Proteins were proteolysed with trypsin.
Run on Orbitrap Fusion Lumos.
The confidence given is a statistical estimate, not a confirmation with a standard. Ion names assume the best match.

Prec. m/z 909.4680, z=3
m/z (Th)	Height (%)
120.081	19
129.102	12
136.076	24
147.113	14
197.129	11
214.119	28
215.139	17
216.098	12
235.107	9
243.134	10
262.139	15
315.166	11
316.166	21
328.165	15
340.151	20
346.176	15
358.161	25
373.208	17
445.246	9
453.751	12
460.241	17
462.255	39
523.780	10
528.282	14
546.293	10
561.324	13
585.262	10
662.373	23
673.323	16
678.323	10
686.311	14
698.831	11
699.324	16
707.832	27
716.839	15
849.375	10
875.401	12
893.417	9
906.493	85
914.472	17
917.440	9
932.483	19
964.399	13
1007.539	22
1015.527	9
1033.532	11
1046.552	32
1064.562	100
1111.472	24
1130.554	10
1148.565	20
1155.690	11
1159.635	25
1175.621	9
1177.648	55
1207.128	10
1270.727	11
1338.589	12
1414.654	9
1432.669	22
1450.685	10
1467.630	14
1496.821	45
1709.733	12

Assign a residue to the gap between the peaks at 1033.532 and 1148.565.
The residue matching the gap of 115.033 is aspartate (D), residue mass 115.027.

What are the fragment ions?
[(147.11, "y1"), (262.14, "y2"), (462.26, "y4"), (561.32, "y5"), (662.37, "y6"), (906.49, "y8"), (453.75, "y8 2+"), (1007.54, "y9"), (1064.56, "y10"), (1177.65, "y11"), (243.13, "b2"), (358.16, "b3"), (932.48, "b8"), (1033.53, "b9"), (1148.57, "b10"), (1450.69, "b13"), (129.10, "y1-H2O"), (1046.55, "y10-H2O"), (523.78, "y10-H2O 2+"), (1159.64, "y11-H2O"), (340.15, "b3-H2O"), (914.47, "b8-H2O"), (1015.53, "b9-H2O"), (1130.55, "b10-H2O"), (673.32, "b12-H2O 2+"), (1432.67, "b13-H2O"), (716.84, "b13-H2O 2+"), (215.14, "a2"), (216.10, "internal NT"), (328.17, "internal TPF-H2O"), (346.18, "internal TPF"), (445.25, "internal PFTV"), (546.29, "internal PFTVT"), (678.32, "internal PHQVTD"), (120.08, "immonium F")]

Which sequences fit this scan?
ELDLPHQVTDNTSVLGTPFTVTVDK - 99%
Probably co-isolated: FSVYGVGFYNQENLFDYTHDEGK/3 at m/z 910.41, with b2 235.11, y5 585.26, y6 686.31, y7 849.38, y8 964.40, y9 1111.47, y11 1338.59, y12 1467.63, y14 1709.73